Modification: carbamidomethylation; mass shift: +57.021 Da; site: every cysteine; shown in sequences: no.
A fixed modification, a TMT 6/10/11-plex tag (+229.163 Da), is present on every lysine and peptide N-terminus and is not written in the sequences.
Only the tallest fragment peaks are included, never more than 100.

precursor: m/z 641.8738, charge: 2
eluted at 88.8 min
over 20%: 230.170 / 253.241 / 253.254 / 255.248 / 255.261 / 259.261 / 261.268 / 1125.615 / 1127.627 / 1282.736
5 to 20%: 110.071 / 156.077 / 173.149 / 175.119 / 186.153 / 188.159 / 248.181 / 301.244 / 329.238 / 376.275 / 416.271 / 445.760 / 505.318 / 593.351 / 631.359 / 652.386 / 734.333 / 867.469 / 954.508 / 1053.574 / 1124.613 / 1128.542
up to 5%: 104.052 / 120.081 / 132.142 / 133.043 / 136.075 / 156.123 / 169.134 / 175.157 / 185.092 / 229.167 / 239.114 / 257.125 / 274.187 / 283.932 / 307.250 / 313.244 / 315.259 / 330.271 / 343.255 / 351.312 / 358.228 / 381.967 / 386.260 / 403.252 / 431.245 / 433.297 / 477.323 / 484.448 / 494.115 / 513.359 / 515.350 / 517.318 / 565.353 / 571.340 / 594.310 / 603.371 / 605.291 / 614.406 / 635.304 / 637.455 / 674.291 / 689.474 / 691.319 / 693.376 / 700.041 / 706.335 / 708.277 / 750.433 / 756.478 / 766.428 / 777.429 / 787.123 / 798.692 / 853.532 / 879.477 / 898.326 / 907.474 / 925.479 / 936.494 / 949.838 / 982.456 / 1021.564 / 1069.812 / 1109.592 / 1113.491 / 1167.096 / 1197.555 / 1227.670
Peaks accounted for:
mz,ion
376.275,y1+
505.318,y2+
652.386,y3+
766.428,y4+
867.469,y5+
954.508,y6+
329.238,b1+
416.271,b2+
517.318,b3+
631.359,b4+
907.474,b6+
936.494,y6-H2O+
301.244,a1+
879.477,a6+
1282.736,parent+
120.081,imm. F
230.170,tag ion
First choice: VSTNFEK
Match probability: 0.90
Modified residues: only the fixed ones
Molecular formula: C52[13C]8H97N11[15N]2O17
Calculated monoisotopic mass: 1281.7334 Da
Precursor error: -0.3 ppm
Explained intensity: 26%
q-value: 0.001
Organism: Mytilus galloprovincialis
Measured neutral mass: 1281.733 Da
Residues the ladder does not order: none

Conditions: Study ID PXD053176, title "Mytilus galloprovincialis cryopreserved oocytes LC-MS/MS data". In terms of species, the sample is from Mytilus galloprovincialis. Digestion enzyme: trypsin. Which instrument? LTQ Orbitrap Elite.